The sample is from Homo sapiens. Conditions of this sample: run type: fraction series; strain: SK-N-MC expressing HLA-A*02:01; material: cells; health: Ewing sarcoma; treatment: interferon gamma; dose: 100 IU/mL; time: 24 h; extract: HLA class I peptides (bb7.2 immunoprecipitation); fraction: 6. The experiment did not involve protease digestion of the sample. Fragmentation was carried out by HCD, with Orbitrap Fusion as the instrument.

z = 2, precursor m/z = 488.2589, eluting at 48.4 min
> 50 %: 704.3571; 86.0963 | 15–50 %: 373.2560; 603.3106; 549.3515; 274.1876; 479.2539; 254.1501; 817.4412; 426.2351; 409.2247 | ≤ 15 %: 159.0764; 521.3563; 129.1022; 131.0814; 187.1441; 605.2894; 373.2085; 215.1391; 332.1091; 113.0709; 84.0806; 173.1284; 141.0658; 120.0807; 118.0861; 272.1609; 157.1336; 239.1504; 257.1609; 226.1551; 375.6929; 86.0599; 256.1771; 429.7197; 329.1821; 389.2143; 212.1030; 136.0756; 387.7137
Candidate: GTITDDVRV
Probability correct: 99%
Calculated mass: 974.5033 Da
Mass error: -0.0 ppm
Bond coverage: 6 of 8
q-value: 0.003
Taxon: Homo sapiens
Measured neutral mass: 974.503 Da
Peak annotations: 118.0861 y1 | 274.1876 y2 | 373.2560 y3 | 603.3106 y5 | 704.3571 y6 | 817.4412 y7 | 409.2247 y7^2 | 159.0764 b2 | 272.1609 b3 | 373.2085 b4 | 429.7197 b8^2 | 256.1771 y2-18 | 257.1609 y2-17 | 141.0658 b2-18 | 254.1501 b3-18 | 131.0814 a2 | 479.2539 parent-18^2 | 187.1441 int(TI-28) | 215.1391 int(TI) | 332.1091 int(TDD) | 86.0963 Imm-L/I